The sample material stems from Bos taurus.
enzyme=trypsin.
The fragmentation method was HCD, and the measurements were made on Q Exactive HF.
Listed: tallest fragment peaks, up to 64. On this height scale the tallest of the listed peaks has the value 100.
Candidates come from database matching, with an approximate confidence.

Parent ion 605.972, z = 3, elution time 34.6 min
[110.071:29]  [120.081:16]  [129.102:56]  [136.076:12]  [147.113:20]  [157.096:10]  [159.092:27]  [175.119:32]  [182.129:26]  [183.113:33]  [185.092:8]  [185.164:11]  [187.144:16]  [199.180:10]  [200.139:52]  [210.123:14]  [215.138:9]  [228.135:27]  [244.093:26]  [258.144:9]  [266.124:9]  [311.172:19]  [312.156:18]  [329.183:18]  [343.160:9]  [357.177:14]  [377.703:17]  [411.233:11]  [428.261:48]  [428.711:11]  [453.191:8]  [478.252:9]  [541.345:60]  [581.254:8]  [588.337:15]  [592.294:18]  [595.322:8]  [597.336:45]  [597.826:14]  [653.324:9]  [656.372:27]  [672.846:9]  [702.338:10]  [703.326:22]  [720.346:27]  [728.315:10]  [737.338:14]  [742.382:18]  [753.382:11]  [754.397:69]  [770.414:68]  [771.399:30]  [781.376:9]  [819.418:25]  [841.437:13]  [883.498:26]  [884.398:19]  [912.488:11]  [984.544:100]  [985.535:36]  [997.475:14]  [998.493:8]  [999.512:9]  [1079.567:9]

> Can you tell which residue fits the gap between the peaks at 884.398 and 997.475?
The gap comes to 113.077. The residue that fits is leucine or isoleucine (L/I), residue mass 113.084.

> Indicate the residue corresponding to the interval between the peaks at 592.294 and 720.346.
Peak-to-peak difference 128.052; matches glutamine (Q), residue mass 128.059.

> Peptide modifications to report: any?
Modifications to report: none.

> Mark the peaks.
y1 +K = 147.113 | y4 +TTE = 478.252 | y5 +N = 592.294 | y6 +Q = 720.346 | y7 +V = 819.418 | y9 +FL = 1079.567 | y11 2+ +HQ = 672.846 | b2 +GV = 157.096 | b6 = 737.338 | b7 +F = 884.398 | b8 +L = 997.475 | y2-H2O = 258.144 | y6-H2O = 702.338 | y6-NH3 = 703.326 | y10-H2O 2+ = 595.322 | a2 = 129.102 | immonium H = 110.071 | immonium F = 120.081 | immonium W = 159.092

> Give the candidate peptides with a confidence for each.
GVWEHQFLVQNTTEK
Reliability: 0.99
Another precursor seems to contribute: QVTINDLPVGR, 2+, precursor 606.34. Ions: y1 = 175.119 | b2 = 228.135 | b3 = 329.183 | y4 = 428.261 | y5 = 541.345 | y6 = 656.372 | y7 = 770.414 | y8 = 883.498 | y9 = 984.544